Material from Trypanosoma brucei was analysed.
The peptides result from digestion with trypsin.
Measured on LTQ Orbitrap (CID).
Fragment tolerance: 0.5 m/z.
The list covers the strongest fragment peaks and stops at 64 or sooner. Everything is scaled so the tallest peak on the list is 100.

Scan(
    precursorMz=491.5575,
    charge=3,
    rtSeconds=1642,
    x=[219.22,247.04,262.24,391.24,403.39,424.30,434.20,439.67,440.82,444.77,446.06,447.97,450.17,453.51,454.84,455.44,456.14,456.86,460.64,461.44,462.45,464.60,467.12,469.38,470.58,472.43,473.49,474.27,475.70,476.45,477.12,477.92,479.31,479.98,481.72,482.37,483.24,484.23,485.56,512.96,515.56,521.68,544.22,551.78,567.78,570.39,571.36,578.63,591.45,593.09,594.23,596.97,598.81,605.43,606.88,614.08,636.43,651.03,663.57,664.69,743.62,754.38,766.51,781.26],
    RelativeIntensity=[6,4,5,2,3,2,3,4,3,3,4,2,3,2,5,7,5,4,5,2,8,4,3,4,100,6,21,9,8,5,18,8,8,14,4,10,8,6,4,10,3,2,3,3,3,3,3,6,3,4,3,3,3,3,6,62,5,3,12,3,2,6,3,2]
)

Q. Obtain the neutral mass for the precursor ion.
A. Result 1471.651 Da; calc: (m/z − 1.00728) × 3.

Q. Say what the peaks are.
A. 247.04 = b2, 262.24 = y2, 391.24 = y3, 477.12 = y8^2, 512.96 = y9^2, 614.08 = y11^2, 663.57 = y12^2, 754.38 = y6

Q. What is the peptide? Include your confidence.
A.
1. M(ox)VSDAAKYEAEDK	near certain

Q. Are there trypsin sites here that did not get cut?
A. Uncut after K7; total 1.